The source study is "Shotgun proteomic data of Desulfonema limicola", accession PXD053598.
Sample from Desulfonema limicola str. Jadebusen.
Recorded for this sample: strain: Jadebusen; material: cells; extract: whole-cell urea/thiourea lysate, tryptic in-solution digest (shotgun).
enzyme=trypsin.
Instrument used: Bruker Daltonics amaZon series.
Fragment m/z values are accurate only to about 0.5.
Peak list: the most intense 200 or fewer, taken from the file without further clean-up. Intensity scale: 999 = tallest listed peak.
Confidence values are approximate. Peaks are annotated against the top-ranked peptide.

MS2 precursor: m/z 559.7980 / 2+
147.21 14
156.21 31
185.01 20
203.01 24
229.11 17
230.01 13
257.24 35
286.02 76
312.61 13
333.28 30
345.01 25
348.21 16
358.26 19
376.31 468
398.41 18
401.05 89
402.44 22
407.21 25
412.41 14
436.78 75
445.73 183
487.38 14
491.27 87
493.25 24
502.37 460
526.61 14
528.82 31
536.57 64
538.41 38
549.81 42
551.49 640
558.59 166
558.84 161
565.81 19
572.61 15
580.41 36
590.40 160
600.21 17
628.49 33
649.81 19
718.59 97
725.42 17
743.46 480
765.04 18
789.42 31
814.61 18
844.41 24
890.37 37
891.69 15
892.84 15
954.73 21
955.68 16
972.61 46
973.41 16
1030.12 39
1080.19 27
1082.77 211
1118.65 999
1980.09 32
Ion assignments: 147.21: y1 | 286.02: b3 | 376.31: y4 | 401.05: b4 | 445.73: y9^2 | 491.27: y5 | 502.37: y10^2 | 590.40: y6 | 628.49: b6 | 718.59: y7 | 725.42: b7-18 | 743.46: b7 | 890.37: y9 | 954.73: b10-18 | 955.68: b10-18 isotope | 972.61: b10 | 973.41: b10 isotope
Candidate: DLGDKVDAGTK
Probability: 0.99
PTMs: none | Elemental formula: C46H79N13O19 | Theoretical neutral mass: 1117.5615 Da | Explained intensity: 42% | Backbone bonds with an ion: 8 of 10 | Residues whose order the peaks leave open: A8-T10